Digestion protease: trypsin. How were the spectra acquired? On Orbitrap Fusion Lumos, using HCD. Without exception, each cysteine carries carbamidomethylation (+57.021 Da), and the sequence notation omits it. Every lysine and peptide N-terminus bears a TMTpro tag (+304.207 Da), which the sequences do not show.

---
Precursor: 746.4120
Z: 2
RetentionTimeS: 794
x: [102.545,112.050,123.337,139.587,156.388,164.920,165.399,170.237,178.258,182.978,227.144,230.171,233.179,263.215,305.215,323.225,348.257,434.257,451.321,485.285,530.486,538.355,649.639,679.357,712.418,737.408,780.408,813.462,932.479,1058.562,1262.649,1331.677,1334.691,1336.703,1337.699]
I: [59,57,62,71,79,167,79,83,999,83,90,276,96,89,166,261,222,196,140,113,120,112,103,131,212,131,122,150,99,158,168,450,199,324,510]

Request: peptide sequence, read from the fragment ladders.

The neutral mass is 1490.809 Da for the 2+ precursor at m/z 746.4120.

y series (read from the C-terminus; start 19.018, water plus a proton):
y1 451.321: +432.303 = K(+304.21)
y2 538.355: +87.034 = S
y4 712.418: +174.063 = tentatively S + S
y5 813.462: +101.044 = T
y? 1058.562: +245.100 = a gap (could be M + N, in either order)
Difference between MH+ and the last y ion: 433.25 = E with the terminal +304.21

b ions: N-terminus first, starting mass one proton (1.007):
b1 434.257: +433.250 = E with the terminal +304.21
b? 679.357: +245.100 = a gap (could be M + N, in either order)
b? 780.408: +101.051 = T

Reading, N- to C-terminus: E<245.100>T<174.063>SK (unresolved stretches are given as masses).

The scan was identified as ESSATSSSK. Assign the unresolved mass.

245.100 = SSA (calculated 245.101)
174.063 = SS (calculated 174.064)
The peptide's calculated mass is 1490.807 Da.

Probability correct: 0.99
Fragment matches: whole tag 305.215 | b_1 434.257 | y_1 451.321 | y_2 538.355 | b_4 679.357 | y_4 712.418 | prec-18^2 737.408 | b_5 780.408 | y_5 813.462 | y_8 1058.562